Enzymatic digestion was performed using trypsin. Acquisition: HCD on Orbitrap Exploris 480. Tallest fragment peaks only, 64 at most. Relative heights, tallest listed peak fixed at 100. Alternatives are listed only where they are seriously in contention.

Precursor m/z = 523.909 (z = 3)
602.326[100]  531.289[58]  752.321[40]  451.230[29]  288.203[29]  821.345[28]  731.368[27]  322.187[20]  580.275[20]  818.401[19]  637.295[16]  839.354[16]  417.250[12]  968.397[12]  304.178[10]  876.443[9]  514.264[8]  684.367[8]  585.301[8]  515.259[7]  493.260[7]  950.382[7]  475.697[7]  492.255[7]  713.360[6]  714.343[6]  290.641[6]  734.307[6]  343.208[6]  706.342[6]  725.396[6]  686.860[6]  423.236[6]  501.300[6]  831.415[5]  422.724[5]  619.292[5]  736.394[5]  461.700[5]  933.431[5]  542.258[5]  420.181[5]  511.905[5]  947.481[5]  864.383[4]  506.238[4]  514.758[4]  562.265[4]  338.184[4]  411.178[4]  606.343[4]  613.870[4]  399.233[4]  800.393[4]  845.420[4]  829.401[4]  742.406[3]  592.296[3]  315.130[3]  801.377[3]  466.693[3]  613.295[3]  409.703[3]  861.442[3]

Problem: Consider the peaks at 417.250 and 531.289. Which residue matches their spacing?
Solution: The interval measures 114.039 and matches asparagine (N), residue mass 114.043.

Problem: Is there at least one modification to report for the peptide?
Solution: None to report.

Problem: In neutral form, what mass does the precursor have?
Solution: Computed: 1568.705 Da. Method: (m/z − 1.00728) × 3.

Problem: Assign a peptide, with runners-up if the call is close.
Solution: HAIEEGDSEANEIR
Chance of being right: 0.99
Close rivals: nothing close

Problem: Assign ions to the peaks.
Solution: 602.33 -> y5, 531.29 -> y4, 752.32 -> b7, 451.23 -> b4, 288.20 -> y2, 821.35 -> b8-H2O, 731.37 -> y6, 322.19 -> b3, 580.28 -> b5, 818.40 -> y7, 637.30 -> b6, 839.35 -> b8, 417.25 -> y3, 968.40 -> b9, 304.18 -> b3-H2O, 514.26 -> y4-NH3, 585.30 -> y5-NH3, 950.38 -> b9-H2O, 475.70 -> b9-H2O(2+), 713.36 -> y6-H2O, 714.34 -> y6-NH3, 290.64 -> b5(2+), 734.31 -> b7-H2O, 423.24 -> a4, 933.43 -> y8, 420.18 -> b8(2+), 562.27 -> b5-H2O, 411.18 -> b8-H2O(2+), 399.23 -> y3-H2O, 800.39 -> y7-H2O, 315.13 -> int(EAN), 801.38 -> y7-NH3, 409.70 -> y7(2+)

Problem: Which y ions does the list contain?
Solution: y2, y3, y4, y5, y6, y7 and y8.

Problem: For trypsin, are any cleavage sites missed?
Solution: None were missed.

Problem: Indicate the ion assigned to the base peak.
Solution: m/z: 602.326 | Ion: y5 | Description: the last 5 residues (ANEIR), charge 1+